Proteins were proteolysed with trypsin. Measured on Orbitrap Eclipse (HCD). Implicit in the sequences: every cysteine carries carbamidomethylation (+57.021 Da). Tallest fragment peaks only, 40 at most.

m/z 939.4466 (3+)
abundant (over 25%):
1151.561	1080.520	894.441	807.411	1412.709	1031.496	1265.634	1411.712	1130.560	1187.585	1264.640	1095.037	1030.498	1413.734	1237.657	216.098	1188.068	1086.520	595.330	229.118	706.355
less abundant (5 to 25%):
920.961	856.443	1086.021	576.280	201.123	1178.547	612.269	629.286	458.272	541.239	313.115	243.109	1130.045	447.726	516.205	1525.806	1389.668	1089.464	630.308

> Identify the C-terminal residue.
It is arginine (R).

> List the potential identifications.
LDSQNAQGYEWIFIAWSPDHSPVR
Est. probability: 99%

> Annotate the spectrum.
y4 = 458.27, y5 = 595.33, y7 = 807.41, y8 = 894.44, y8^2 = 447.73, y9 = 1080.52, y10 = 1151.56, y10^2 = 576.28, y11 = 1264.64, y12 = 1411.71, y12^2 = 706.36, y17^2 = 1030.50, y19^2 = 1130.05, b2 = 229.12, b6 = 629.29, y18-NH3^2 = 1086.02, y20-NH3^2 = 1178.55, b6-NH3 = 612.27, b10-NH3 = 1089.46, a2 = 201.12, SQ internal = 216.10, QN internal = 243.11, y18-NH3^2 isotope = 1086.52, y11 isotope = 1265.63, y12 isotope = 1412.71